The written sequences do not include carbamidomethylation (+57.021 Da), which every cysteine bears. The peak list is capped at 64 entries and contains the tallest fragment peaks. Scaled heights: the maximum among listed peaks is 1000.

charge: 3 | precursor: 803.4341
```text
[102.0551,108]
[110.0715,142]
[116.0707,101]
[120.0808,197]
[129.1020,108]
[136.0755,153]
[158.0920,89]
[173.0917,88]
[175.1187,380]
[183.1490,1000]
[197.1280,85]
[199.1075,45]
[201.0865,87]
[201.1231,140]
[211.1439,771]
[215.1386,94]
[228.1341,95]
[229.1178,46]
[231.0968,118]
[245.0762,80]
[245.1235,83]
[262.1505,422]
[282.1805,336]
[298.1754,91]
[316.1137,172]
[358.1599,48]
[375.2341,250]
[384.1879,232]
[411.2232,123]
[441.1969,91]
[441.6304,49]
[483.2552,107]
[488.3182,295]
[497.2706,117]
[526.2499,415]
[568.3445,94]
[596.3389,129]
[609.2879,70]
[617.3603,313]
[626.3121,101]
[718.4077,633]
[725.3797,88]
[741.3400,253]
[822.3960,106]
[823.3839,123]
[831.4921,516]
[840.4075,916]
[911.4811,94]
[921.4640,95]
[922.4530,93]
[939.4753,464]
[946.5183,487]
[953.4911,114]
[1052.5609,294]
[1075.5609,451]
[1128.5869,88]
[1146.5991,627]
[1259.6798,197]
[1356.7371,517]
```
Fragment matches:
175.1187	y1 +R
262.1505	y2 +S
375.2341	y3 +L
488.3182	y4 +I
617.3603	y5 +E
718.4077	y6 +T
831.4921	y7 +L
946.5183	y8 +D
1075.5609	y9 +E
1146.5991	y10 +A
1259.6798	y11 +L
1356.7371	y12 +P
197.1280	b2 +VP
298.1754	b3 +T
483.2552	b5 +AN
596.3389	b6 +L
725.3797	b7 +E
840.4075	b8 +D
939.4753	b9 +V
1052.5609	b10 +L
158.0920	y1-NH3
245.1235	y2-NH3
1128.5869	y10-H2O
822.3960	b8-H2O
823.3839	b8-NH3
921.4640	b9-H2O
922.4530	b9-NH3
568.3445	a6
911.4811	a9
173.0917	internal-TA
183.1490	internal-LP-CO
199.1075	internal-PT
201.0865	internal-AE
201.1231	internal-LS
211.1439	internal-LP
215.1386	internal-LT
228.1341	internal-NL
229.1178	internal-DL
231.0968	internal-TE
245.0762	internal-ED
282.1805	internal-PLA
316.1137	internal-AED
358.1599	internal-LED
384.1879	internal-PTAN
411.2232	internal-PLAE
497.2706	internal-PTANL
526.2499	internal-PLAED
626.3121	internal-PTANLE
102.0551	imm(E)
ID: VPTANLEDVLPLAEDLTEILSR (confidence 99%)
PTMs: none | Elemental formula: C106H178N26O37 | Theoretical neutral mass: 2407.2846 Da | Error: -1.7 ppm | Explained intensity: 91% | Bonds covered: 19 of 21 | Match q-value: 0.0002 | Order not shown by the fragments: V1-P2, A4-N5

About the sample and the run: organism=Rattus norvegicus. The study defines the protein composition of scent marks deposited by female rats and compares it with voided urine and clitoral gland extracts to identify the tissue origin of scent proteins. Samples come from Brown Norway and Wistar Han laboratory females and from wild-caught females, and were analysed by label-free quantitative proteomics. Recorded for this sample: method: nanoLC-MS/MS, data-dependent acquisition, label-free. Enzymatic digestion was performed using trypsin.